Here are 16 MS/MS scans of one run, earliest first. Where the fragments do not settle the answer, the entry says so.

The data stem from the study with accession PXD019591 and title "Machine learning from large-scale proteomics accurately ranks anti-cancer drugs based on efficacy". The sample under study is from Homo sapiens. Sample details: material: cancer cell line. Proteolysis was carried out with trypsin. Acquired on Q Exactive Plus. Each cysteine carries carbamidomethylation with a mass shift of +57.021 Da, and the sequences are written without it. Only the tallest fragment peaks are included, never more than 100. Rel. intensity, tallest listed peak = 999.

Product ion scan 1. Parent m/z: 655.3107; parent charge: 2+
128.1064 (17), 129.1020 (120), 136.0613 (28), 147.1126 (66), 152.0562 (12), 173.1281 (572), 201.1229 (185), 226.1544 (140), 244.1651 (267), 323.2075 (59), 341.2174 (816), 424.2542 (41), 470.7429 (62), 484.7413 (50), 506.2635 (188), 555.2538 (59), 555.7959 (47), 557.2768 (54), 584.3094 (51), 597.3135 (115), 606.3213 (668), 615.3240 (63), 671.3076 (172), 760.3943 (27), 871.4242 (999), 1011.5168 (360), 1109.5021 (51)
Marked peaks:
  147.11 y1
  244.17 y2
  341.22 y3
  1109.50 y9
  555.25 y9^2
  201.12 b2
  129.10 y1-18
  226.15 y2-18
  323.21 y3-18
  424.25 y4-98
  1011.52 y9-98
  506.26 y9-98^2
  555.80 y10-98^2
  871.42 b8-98
  484.74 b9-98^2
  173.13 a2
  606.32 parent-98^2
Shortlist: {"TVNSTRET[Phospho]PPK": "90%"}
Elemental formula: C51H89N16O22P
Mass error: -0.5 ppm

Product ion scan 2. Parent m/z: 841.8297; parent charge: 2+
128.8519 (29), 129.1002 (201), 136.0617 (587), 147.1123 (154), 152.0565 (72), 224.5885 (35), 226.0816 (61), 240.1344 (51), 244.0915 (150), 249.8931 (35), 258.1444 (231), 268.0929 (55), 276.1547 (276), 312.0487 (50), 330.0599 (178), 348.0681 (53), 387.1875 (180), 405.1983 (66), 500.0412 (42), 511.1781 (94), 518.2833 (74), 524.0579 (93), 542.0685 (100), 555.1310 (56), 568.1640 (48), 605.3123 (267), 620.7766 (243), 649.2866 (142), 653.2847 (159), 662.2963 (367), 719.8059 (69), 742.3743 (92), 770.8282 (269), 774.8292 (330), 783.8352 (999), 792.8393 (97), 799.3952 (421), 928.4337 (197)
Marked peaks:
  147.11 y1
  276.15 y2
  405.20 y3
  518.28 y4
  605.31 y5
  742.37 y6
  799.40 y7
  928.43 y8
  244.09 b3
  129.10 y1-18
  258.14 y2-18
  387.19 y3-18
  620.78 y11-98^2
  226.08 b3-18
  792.84 parent-98^2
Shortlist: {"AGDTS[Phospho]DQEGHSLEEK": "90%", "AGDT[Phospho]SDQEGHSLEEK": "5%"}
The peaks do not settle the modification site.
Elemental formula: C63H100N19O33P
Mass error: -1.2 ppm

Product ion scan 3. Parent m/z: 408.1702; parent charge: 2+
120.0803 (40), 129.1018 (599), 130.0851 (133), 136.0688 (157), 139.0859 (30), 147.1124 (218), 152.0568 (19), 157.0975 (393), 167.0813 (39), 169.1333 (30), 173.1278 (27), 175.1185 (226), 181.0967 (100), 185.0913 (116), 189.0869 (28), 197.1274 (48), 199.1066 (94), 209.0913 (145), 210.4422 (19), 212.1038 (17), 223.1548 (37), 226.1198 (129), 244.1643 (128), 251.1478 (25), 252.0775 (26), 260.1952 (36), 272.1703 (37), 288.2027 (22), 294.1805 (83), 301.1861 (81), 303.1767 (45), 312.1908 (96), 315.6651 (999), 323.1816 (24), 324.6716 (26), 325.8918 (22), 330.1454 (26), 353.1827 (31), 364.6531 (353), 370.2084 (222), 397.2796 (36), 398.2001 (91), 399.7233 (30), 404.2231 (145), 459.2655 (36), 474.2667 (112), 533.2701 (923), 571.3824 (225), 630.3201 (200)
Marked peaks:
  147.11 y1
  244.16 y2
  301.19 y3
  364.65 y6^2
  185.09 b2
  129.10 y1-18
  130.09 y1-17
  370.21 y4-98
  533.27 y5-98
  630.32 y6-98
  315.67 y6-98^2
  167.08 b2-18
  330.15 b3-18
  157.10 a2
Shortlist: {"SPYS[Phospho]GPK": "95%"}
Elemental formula: C33H51N8O14P
Mass error: -0.5 ppm

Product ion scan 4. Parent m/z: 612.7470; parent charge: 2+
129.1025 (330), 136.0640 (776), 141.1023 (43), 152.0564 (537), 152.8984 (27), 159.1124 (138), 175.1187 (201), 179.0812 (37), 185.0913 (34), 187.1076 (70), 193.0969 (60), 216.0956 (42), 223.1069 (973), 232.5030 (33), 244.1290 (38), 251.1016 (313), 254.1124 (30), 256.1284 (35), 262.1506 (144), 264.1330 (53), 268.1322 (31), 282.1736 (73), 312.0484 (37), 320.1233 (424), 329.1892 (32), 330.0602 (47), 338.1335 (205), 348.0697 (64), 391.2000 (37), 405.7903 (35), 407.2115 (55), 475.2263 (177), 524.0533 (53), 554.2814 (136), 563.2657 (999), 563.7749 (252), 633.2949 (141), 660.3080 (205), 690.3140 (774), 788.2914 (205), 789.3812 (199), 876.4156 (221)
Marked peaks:
  175.12 y1
  262.15 y2
  788.29 y8
  251.10 b2
  338.13 b3
  475.23 y5-98
  633.29 y7-98
  690.31 y8-98
  789.38 y9-98
  876.42 y10-98
  320.12 b3-18
  223.11 a2
  159.11 internal SV-28
  187.11 internal SV
  216.10 internal GAS
  244.13 internal SVG
Shortlist: {"SYSVGASGSS[Phospho]SR": "50%", "SYSVGASGS[Phospho]SSR": "30%", "SYSVGAS[Phospho]GSSSR": "10%", "SYSVGASGSSS[Phospho]R": "5%"}
The peaks do not settle the modification site.

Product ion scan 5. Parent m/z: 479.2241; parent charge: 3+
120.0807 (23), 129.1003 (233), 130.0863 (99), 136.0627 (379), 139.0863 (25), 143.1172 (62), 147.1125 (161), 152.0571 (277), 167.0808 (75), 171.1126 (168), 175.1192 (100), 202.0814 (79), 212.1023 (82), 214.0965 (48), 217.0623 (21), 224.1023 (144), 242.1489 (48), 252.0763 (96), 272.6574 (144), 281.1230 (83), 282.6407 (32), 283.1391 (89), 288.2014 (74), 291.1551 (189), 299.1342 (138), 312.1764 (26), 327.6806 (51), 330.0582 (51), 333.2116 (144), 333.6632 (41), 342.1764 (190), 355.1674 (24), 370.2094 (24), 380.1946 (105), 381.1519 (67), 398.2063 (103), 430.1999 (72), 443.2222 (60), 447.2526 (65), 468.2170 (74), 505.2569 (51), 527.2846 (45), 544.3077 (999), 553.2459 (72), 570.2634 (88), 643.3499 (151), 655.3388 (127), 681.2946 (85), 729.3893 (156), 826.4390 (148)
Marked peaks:
  147.11 y1
  333.21 y3
  447.25 y4
  544.31 y5
  272.66 y5^2
  729.39 y7
  826.44 y8
  171.11 b2
  242.15 b3
  443.22 b5
  129.10 y1-18
  130.09 y1-17
  527.28 y5-17
  655.34 y6-17
  327.68 y6-18^2
  505.26 y10-98^2
  143.12 a2
  202.08 internal SN
  212.10 internal PN
  281.12 internal PNS-18
  283.14 internal PGQ
  299.13 internal PNS
  380.19 internal PGQP
Shortlist: {"LGASNS[Phospho]PGQPNSVK": "98%"}
Elemental formula: C56H95N18O24P
Mass error: +0.0 ppm

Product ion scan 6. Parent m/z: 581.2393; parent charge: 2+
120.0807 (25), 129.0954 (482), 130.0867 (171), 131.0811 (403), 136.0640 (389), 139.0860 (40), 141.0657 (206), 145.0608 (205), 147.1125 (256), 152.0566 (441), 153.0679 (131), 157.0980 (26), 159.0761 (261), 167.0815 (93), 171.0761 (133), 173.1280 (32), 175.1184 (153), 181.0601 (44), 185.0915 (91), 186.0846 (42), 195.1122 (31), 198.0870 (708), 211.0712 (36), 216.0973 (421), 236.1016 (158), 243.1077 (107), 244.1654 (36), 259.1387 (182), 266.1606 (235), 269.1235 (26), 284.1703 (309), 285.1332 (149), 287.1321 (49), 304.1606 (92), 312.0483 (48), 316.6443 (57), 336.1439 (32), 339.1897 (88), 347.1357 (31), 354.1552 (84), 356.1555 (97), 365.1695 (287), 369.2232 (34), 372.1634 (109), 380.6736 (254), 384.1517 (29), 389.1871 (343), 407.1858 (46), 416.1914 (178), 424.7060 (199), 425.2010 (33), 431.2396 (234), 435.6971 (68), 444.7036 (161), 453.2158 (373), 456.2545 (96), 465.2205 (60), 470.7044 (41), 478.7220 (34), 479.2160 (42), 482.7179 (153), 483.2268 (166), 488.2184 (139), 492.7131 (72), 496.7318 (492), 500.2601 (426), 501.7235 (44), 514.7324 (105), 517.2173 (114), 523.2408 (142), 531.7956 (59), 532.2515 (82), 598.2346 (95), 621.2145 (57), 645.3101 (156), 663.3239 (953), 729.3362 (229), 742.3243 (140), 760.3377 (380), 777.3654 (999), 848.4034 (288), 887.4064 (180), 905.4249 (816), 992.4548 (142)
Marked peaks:
  147.11 y1
  284.17 y2
  431.24 y3
  598.23 y4
  159.08 b2
  216.10 b3
  287.13 b4
  130.09 y1-17
  266.16 y2-18
  500.26 y4-98
  663.32 y5-98
  777.37 y6-98
  389.19 y6-98^2
  848.40 y7-98
  424.71 y7-98^2
  905.42 y8-98
  453.22 y8-98^2
  992.45 y9-98
  496.73 y9-98^2
  141.07 b2-18
  198.09 b3-18
  269.12 b4-18
  384.15 b5-17
  131.08 a2
  259.14 a4
  532.25 parent-98^2
  145.06 internal SG
  243.11 internal GAN
  285.13 internal FH
  120.08 imm. F
Shortlist: {"ASGANYS[Phospho]FHK": "99%"}
Elemental formula: C48H69N14O18P
Mass error: -1.0 ppm

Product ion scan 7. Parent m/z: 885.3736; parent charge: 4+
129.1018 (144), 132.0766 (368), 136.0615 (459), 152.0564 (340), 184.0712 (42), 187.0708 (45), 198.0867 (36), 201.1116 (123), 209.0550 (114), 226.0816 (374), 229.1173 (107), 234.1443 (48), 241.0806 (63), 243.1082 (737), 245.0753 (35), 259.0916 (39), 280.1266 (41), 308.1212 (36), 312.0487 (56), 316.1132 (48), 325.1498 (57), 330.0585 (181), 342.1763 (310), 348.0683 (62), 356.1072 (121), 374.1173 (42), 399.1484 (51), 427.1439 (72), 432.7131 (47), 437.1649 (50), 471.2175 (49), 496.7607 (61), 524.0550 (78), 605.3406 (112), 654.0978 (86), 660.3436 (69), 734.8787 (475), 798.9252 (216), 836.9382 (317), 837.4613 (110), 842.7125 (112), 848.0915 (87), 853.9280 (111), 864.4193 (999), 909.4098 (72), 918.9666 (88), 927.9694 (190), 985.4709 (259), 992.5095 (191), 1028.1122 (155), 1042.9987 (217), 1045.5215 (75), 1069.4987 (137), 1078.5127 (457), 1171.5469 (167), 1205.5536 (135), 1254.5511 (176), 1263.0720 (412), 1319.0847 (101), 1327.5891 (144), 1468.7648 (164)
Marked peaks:
  234.14 y2
  864.42 y8
  432.71 y8^2
  992.51 y9
  496.76 y9^2
  734.88 y13^2
  798.93 y14^2
  927.97 y16^2
  1043.00 y18^2
  1078.51 y19^2
  1171.55 y21^2
  243.11 b2
  342.18 b3
  471.22 b4
  129.10 y1-18
  918.97 y16-18^2
  1069.50 y19-18^2
  226.08 b2-17
  325.15 b3-17
  187.07 internal DA
  229.12 internal VE
  241.08 internal EE-18
  245.08 internal ED
  259.09 internal EE
  316.11 internal EDA
  356.11 internal EED-18
  374.12 internal EED
  605.34 internal PEIHK
Shortlist: {"NQVEEDAEDS[Phospho]GEADDEEKPEIHKPGQNSFSK": "90%"}
Elemental formula: C142H217N40O64P
Mass error: -1.1 ppm

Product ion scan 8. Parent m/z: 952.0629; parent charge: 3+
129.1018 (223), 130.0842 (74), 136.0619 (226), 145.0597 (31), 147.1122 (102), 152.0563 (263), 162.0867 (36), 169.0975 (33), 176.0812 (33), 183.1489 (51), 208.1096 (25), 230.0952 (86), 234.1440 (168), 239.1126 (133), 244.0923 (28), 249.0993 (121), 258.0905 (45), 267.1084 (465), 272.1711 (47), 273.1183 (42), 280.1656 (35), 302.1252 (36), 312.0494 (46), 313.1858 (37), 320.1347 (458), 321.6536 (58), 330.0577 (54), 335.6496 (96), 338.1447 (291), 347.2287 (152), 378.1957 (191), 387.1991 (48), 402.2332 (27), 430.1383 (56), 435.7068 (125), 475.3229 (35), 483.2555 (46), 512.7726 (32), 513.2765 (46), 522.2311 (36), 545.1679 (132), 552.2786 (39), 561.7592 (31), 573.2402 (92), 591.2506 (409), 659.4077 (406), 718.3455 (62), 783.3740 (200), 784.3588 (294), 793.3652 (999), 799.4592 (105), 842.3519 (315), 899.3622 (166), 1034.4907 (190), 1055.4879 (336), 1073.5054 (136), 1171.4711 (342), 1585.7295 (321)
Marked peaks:
  147.11 y1
  234.14 y2
  347.23 y3
  475.32 y4
  659.41 y6
  842.35 y15^2
  267.11 b2
  338.14 b3
  522.23 b5
  899.36 b8
  1171.47 b11
  129.10 y1-18
  130.08 y1-17
  799.46 y8-98
  561.76 y10-17^2
  1585.73 y15-98
  793.37 y15-98^2
  1034.49 y20-98^2
  249.10 b2-18
  320.13 b3-18
  591.25 b6-98
  1073.51 b11-98
  239.11 a2
  145.06 internal SG
  169.10 internal AP
  230.10 internal PC-28
  244.09 internal DQ
  258.09 internal PC
  273.12 internal SGQ
  313.19 internal PSK
  430.14 internal PCGD
  483.26 internal PISGQ
  545.17 internal PCGDD
Shortlist: {"HEAPSS[Phospho]PISGQPCGDDQNAS[Phospho]PSKLSK": "90%"}
Elemental formula: C110H178N34O49P2S
Mass error: -0.3 ppm

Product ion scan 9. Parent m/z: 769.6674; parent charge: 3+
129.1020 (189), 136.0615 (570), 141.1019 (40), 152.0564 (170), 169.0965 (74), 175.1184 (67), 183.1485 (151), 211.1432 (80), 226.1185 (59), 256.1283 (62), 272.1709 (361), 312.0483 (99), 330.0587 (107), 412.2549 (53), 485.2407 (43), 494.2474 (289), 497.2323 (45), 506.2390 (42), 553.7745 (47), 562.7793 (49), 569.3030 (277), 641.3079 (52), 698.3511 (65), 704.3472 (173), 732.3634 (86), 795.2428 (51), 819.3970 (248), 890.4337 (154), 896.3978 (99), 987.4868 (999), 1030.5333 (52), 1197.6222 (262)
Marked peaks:
  175.12 y1
  272.17 y2
  569.30 y5
  732.36 y6
  819.40 y7
  890.43 y8
  987.49 y9
  494.25 y9^2
  1197.62 y11
  641.31 y17^3
  485.24 y9-18^2
  141.10 internal PA-28
  169.10 internal PA
  183.15 internal PL-28
  211.14 internal PL
  256.13 internal PAS
Shortlist: {"MSS[Phospho]RSS[Phospho]DAKPLPASYPAEPR": "15%", "MSSRS[Phospho]S[Phospho]DAKPLPASYPAEPR": "15%", "MS[Phospho]SRSS[Phospho]DAKPLPASYPAEPR": "15%", "MSS[Phospho]RS[Phospho]SDAKPLPASYPAEPR": "15%"}
The peaks do not settle the modification site.

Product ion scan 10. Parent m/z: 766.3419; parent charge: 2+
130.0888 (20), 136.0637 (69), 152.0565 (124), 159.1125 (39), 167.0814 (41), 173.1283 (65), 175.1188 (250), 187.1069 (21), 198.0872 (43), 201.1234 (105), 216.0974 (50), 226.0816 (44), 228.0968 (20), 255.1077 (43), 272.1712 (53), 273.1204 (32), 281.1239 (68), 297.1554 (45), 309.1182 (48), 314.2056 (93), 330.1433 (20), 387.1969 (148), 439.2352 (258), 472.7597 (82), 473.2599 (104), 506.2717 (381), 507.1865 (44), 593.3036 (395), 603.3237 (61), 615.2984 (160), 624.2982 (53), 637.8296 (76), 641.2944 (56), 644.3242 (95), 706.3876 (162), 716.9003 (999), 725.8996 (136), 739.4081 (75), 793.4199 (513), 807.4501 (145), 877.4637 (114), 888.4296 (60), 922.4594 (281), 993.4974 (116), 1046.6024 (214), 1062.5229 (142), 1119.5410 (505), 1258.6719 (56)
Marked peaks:
  175.12 y1
  506.27 y4
  593.30 y5
  706.39 y6
  793.42 y7
  922.46 y8
  993.50 y9
  187.11 b2
  1062.52 y10-98
  1119.54 y11-98
  624.30 y12-98^2
  297.16 b3-18
  641.29 b7-98
  159.11 a2
  173.13 internal SL-28
  198.09 internal SQ-18
  201.12 internal SL
  216.10 internal SQ
  255.11 internal SQG-18
  273.12 internal SQG
Shortlist: {"VSQGS[Phospho]AESLSPSFR": "99%"}
Elemental formula: C61H99N18O26P
Mass error: -1.5 ppm

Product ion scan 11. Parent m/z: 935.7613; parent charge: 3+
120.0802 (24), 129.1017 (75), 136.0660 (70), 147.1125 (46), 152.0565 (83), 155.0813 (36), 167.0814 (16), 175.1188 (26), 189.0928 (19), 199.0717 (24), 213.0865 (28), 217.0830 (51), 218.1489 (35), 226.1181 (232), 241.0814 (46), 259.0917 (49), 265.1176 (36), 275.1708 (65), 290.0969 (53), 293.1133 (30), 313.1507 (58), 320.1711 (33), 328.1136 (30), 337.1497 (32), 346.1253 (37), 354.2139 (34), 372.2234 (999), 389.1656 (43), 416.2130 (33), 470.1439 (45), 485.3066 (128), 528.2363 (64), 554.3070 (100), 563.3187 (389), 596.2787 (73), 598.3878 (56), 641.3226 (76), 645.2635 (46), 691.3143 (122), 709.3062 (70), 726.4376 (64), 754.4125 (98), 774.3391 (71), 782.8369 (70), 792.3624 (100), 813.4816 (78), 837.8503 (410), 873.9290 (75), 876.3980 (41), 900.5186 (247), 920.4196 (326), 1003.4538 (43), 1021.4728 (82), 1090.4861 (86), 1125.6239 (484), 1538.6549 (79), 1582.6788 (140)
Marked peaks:
  147.11 y1
  218.15 y2
  275.17 y3
  372.22 y4
  485.31 y5
  598.39 y6
  813.48 y8
  900.52 y9
  1125.62 y11
  563.32 y11^2
  320.17 b2
  691.31 b5
  792.36 b6
  920.42 b7
  1021.47 b8
  129.10 y1-18
  354.21 y4-18
  554.31 y11-18^2
  1003.45 b8-18
  1090.49 b9-18
  1582.68 b13-98
  155.08 internal PG
  226.12 internal PQ
  241.08 internal EE-18
  259.09 internal EE
  313.15 internal PQS
  416.21 internal SSQL
  528.24 internal PQSSQ
  641.32 internal PQSSQL
  120.08 imm. F
Shortlist: {"YRDQQTQTSFS[Phospho]EEPQSSQLLPGAK": "50%", "YRDQQTQTS[Phospho]FSEEPQSSQLLPGAK": "45%"}
The peaks do not settle the modification site.

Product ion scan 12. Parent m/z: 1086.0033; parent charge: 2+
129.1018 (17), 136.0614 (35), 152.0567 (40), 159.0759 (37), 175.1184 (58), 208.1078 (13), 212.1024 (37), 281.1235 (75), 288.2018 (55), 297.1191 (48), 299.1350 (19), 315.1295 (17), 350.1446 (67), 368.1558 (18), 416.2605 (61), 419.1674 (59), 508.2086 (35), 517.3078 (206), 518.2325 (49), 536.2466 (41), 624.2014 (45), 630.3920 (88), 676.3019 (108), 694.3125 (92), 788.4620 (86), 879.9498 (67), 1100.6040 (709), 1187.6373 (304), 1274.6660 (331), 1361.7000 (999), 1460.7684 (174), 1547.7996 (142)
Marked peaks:
  175.12 y1
  288.20 y2
  416.26 y3
  517.31 y4
  630.39 y5
  788.46 y7
  1100.60 y10
  1187.64 y11
  1274.67 y12
  1361.70 y13
  1460.77 y14
  1547.80 y15
  879.95 y17^2
  159.08 b2
  624.20 b6
  315.13 b4-98
  212.10 internal PN
  281.12 internal PNS-18
  299.14 internal PNS
Shortlist: {"TGSS[Phospho]PNSVSSSPTNSAITQLR": "80%", "TGS[Phospho]SPNSVSSSPTNSAITQLR": "15%"}
The peaks do not settle the modification site.

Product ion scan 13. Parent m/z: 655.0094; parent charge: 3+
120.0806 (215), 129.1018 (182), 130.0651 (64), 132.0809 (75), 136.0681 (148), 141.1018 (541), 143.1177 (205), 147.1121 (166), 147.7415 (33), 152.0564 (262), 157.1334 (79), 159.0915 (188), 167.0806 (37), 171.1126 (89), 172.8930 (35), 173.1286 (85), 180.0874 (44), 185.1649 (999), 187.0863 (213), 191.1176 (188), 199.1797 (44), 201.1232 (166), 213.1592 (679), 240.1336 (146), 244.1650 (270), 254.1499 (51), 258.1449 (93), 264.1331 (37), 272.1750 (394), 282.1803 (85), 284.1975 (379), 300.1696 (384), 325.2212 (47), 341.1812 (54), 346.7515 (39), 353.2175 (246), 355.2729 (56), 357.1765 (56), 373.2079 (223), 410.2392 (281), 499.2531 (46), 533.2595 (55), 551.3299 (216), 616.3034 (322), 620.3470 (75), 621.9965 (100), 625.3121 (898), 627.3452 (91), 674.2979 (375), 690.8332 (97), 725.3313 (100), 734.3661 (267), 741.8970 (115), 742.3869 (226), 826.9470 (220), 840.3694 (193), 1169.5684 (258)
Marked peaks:
  147.11 y1
  373.21 y3
  725.33 y6
  690.83 y12^2
  213.16 b2
  284.20 b3
  129.10 y1-18
  258.14 y2-18
  499.25 y5-98
  627.35 y6-98
  742.39 y7-98
  1169.57 y11-98
  741.90 y14-98^2
  826.95 y16-98^2
  185.16 a2
  357.18 internal INE
Shortlist: {"VLAVSLINEALDKGS[Phospho]PEK": "99%"}
Elemental formula: C83H144N21O31P
Mass error: -0.6 ppm

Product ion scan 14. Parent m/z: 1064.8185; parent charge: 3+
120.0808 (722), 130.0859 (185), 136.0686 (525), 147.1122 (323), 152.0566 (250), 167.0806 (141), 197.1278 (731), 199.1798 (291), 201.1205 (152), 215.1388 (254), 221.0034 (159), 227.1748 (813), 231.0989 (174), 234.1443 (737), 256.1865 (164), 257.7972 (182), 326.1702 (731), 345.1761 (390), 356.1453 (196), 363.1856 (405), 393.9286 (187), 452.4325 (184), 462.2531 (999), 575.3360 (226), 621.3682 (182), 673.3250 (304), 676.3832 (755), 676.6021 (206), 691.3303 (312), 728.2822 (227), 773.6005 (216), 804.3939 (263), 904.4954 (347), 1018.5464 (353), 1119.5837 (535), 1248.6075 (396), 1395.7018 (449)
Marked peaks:
  147.11 y1
  234.14 y2
  363.19 y3
  462.25 y4
  575.34 y5
  676.38 y6
  904.50 y8
  1018.55 y9
  1119.58 y10
  1248.61 y11
  1395.70 y12
  215.14 b2
  691.33 b6
  130.09 y1-17
  345.18 y3-18
  197.13 b2-18
  326.17 b3-18
  673.33 b6-18
  231.10 internal TE
  356.15 internal PEE
  120.08 imm. F
Shortlist: {"LTEPSYLEDS[Phospho]PEENLFETNDLTIVESK": "95%"}
Elemental formula: C136H211N30O56P
Mass error: +0.4 ppm

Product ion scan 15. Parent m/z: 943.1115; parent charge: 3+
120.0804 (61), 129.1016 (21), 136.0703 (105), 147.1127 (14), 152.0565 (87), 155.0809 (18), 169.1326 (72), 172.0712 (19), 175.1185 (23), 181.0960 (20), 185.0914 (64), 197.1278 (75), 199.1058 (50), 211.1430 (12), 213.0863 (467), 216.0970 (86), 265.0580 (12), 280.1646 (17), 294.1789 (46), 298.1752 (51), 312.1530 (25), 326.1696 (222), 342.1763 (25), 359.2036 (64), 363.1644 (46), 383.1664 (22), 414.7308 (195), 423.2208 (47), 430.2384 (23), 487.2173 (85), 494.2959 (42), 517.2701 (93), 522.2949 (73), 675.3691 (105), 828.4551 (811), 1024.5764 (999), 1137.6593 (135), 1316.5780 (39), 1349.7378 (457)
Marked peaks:
  175.12 y1
  359.20 y3
  430.24 y4
  517.27 y5
  828.46 y8
  414.73 y8^2
  1024.58 y10
  1137.66 y11
  1349.74 y13
  675.37 y13^2
  216.10 b2
  363.16 b3
  342.18 y3-17
  169.13 internal VP-28
  181.10 internal PT-18
  185.09 internal PS
  197.13 internal VP
  199.11 internal PT
  211.14 internal LP
  213.09 internal PD
  280.16 internal VPT-18
  294.18 internal PVP
  298.18 internal VPT
  312.15 internal VPD
  326.17 internal PDL
  423.22 internal PDLP
  120.08 imm. F
Shortlist: {"SQFFEQGSSDS[Phospho]VVPDLPVPTISAPSR": "35%", "SQFFEQGS[Phospho]SDSVVPDLPVPTISAPSR": "25%", "SQFFEQGSS[Phospho]DSVVPDLPVPTISAPSR": "25%"}
The peaks do not settle the modification site.

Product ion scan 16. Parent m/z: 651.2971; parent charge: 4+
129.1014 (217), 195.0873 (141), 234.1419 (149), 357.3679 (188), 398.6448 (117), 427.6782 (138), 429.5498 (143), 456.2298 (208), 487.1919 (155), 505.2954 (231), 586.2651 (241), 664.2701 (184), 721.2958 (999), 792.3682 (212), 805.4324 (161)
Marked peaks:
  234.14 y2
  505.30 y5
  805.43 y9
  195.09 b2
  487.19 b4
  586.27 b5
  129.10 y1-18
Shortlist: {"GHYEVTGS[Phospho]DDETGKLQGSGVSLASK": "45%", "GHYEVTGSDDET[Phospho]GKLQGSGVSLASK": "20%", "GHYEVT[Phospho]GSDDETGKLQGSGVSLASK": "15%"}
The peaks do not settle the modification site.